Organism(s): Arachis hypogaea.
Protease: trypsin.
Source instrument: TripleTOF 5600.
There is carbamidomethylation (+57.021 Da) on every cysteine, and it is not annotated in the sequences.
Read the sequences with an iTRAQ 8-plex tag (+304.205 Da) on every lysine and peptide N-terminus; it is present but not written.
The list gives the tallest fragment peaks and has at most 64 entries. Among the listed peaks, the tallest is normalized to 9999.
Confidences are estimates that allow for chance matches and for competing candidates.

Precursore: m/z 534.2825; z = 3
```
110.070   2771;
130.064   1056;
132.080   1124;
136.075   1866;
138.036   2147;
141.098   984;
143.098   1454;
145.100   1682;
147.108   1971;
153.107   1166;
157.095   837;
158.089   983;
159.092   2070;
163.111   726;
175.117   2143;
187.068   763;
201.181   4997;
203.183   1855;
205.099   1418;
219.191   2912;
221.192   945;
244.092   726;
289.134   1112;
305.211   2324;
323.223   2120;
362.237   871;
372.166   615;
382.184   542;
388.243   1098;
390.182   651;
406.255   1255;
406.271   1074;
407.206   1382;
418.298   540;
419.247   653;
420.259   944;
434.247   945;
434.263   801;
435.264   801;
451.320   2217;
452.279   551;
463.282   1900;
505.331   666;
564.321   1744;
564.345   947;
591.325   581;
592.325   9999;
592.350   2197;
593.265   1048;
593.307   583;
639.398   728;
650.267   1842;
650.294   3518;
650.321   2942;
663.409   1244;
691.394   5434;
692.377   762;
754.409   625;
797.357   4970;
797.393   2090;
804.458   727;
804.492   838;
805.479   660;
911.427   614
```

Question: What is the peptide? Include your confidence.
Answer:
1) TGEVIFGGETMR (confidence 0.99)

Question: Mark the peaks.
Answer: y1 = 175.12, y3 = 407.21, y5 = 593.27, y6 = 650.29, y7 = 797.36, b1 = 406.26, b2 = 463.28, b3 = 592.33, b4 = 691.39, b5 = 804.49, y2-NH3 = 289.13, y3-NH3 = 390.18, a3 = 564.32, int(GGE) = 244.09, cleaved tag = 305.21

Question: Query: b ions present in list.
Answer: b1, b2, b3, b4 and b5.

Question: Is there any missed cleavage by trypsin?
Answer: Missed sites: 0.

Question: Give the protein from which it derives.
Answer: Photosystem II D2 protein (DS421_19g655850, A0A6B9V8M8), residues 559 to 570; it is shared, with other genes numbering 3.